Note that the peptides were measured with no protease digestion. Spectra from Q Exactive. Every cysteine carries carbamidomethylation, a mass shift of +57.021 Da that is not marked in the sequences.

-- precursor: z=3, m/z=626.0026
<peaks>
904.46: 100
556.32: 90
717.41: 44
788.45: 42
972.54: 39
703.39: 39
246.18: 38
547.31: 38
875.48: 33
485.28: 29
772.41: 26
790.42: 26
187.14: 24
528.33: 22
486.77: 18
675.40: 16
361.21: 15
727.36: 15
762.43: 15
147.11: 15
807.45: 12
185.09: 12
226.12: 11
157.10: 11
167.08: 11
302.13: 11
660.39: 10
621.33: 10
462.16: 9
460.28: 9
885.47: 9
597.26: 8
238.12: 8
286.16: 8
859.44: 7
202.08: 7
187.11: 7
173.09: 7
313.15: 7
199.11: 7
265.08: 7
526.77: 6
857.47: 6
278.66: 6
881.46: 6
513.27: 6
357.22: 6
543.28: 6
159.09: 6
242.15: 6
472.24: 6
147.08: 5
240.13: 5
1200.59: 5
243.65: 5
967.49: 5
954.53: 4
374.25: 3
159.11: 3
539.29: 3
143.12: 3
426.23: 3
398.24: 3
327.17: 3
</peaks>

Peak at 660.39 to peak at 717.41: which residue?
The gap equals 57.02 and corresponds to glycine (G), which has a residue mass of 57.02.

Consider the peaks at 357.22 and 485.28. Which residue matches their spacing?
Gap 128.06: glutamine (Q), residue mass 128.06.

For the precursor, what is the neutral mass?
The neutral mass is 1874.986 Da, from (m/z − 1.00728) × 3.

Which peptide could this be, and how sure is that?
RSLQAFSNPSAGISVDVK (confidence 99%)

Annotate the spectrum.
- 904.46: b8
- 556.32: b5
- 717.41: y7
- 788.45: y8
- 972.54: y10
- 703.39: b6
- 246.18: y2
- 547.31: y5
- 875.48: y9
- 485.28: b4
- 772.41: b7-H2O
- 790.42: b7
- 528.33: a5
- 486.77: y10++
- 675.40: a6
- 361.21: y3
- 762.43: a7
- 147.11: y1
- 185.09: int PS
- 157.10: int PS-CO
- 167.08: int PS-H2O
- 302.13: int SVD
- 660.39: y6
- 460.28: y4
- 202.08: int SN
- 187.11: int SV
- 313.15: int PSAG
- 857.47: y9-H2O
- 278.66: b5++
- 513.27: int PSAGIS
- 357.22: b3
- 242.15: int LQ
- 954.53: y10-H2O
- 159.11: int SV-CO
- 539.29: b5-NH3
- 426.23: int PSAGI

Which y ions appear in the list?
y1, y2, y3, y4, y5, y6, y7, y8, y9 and y10.